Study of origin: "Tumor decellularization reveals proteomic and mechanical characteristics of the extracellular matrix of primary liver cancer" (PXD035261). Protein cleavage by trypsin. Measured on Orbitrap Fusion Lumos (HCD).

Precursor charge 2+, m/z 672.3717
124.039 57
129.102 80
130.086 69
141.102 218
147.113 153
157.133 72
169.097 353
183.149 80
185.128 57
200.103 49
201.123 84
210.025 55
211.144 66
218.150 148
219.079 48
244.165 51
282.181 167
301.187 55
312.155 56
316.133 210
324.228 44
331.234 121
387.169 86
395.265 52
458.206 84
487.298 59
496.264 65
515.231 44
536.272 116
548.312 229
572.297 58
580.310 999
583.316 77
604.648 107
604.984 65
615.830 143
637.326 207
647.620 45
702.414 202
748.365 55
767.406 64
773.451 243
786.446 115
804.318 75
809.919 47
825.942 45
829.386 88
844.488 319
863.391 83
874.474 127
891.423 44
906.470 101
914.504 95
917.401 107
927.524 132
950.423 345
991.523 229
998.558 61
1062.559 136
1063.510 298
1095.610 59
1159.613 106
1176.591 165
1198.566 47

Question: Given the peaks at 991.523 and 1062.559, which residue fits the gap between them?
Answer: Peak-to-peak difference 71.036; matches alanine (A), residue mass 71.037.

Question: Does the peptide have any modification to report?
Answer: Yes, record oxidation on M5.

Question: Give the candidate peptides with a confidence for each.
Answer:
* IAPAM[Oxidation]AAGNTVIAK, almost certain, 99%

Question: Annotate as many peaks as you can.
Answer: 129.102 y1-H2O | 130.086 y1-NH3 | 141.102 int. AP-CO | 147.113 y1 | 157.133 a2 | 169.097 int. AP | 185.128 b2 | 200.103 int. AAG | 201.123 y2-NH3 | 218.150 y2 | 219.079 int. AM[Oxidation] | 282.181 b3 | 316.133 int. PAM[Oxidation] | 331.234 y3 | 387.169 int. APAM[Oxidation] | 458.206 int. PAM[Oxidation]AA | 496.264 y10 2+ | 515.231 int. PAM[Oxidation]AAG | 548.312 y12-CH4SO 2+ | 580.310 y12 2+ | 615.830 y13 2+ | 702.414 y7 | 773.451 y8 | 844.488 y9 | 927.524 y10-CH4SO | 991.523 y10 | 998.558 y11-CH4SO | 1062.559 y11 | 1095.610 y12-CH4SO | 1159.613 y12

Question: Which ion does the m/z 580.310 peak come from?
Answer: The m/z 580.310 peak is y12 2+, meaning the last 12 residues (PAMAAGNTVIAK), charge 2+.

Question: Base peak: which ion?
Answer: For m/z 580.310, the assignment is y12 2+: the last 12 residues (PAMAAGNTVIAK), charge 2+.

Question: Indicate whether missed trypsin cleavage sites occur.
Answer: Count: 0.